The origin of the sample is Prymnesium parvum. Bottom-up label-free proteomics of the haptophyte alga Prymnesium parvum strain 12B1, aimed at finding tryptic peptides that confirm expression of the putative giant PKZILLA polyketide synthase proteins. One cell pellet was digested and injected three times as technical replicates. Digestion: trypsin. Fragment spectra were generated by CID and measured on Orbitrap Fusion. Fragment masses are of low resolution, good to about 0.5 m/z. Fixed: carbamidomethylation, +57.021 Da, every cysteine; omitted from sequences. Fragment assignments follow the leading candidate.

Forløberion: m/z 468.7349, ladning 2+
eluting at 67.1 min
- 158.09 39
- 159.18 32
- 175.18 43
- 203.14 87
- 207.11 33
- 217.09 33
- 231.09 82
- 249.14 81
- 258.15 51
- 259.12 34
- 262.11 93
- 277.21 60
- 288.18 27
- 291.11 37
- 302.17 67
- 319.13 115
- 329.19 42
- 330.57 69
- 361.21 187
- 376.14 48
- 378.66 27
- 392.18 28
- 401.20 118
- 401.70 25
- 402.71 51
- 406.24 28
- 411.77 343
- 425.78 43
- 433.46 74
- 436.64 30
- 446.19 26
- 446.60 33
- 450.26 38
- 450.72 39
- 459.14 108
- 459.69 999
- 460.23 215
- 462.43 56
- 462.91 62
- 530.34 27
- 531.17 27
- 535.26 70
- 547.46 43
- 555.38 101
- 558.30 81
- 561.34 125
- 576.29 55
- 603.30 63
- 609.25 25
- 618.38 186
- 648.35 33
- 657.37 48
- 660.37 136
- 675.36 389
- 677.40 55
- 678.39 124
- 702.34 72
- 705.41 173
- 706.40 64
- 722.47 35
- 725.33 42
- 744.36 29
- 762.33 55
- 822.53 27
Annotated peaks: y1 at 175.18, y2 at 361.21, y3 at 460.23, y4 at 561.34, y5 at 618.38, y6 at 675.36, y7²⁺ at 411.77, b3 at 262.11, b4 at 319.13, b5 at 376.14, b7 at 576.29, b8 at 762.33, y1-NH3 at 158.09, y6-H2O at 657.37, b6-H2O at 459.14, b7-H2O at 558.30, b8-H2O at 744.36, a4 at 291.11, prec-H2O²⁺ at 459.69
Assignment: GGFGGTVWR
Confidence: 99%
Modified residues: none | Molecular formula: C43H61N13O11 | Error: -6.5 ppm | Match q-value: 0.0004 | From protein: Calmodulin-lysine N-methyltransferase (AB1Y20_019647, A0AB34JSX0) | Protein's organism: Prymnesium parvum | Precursor neutral mass: 935.455 Da | Residues the ladder does not order: none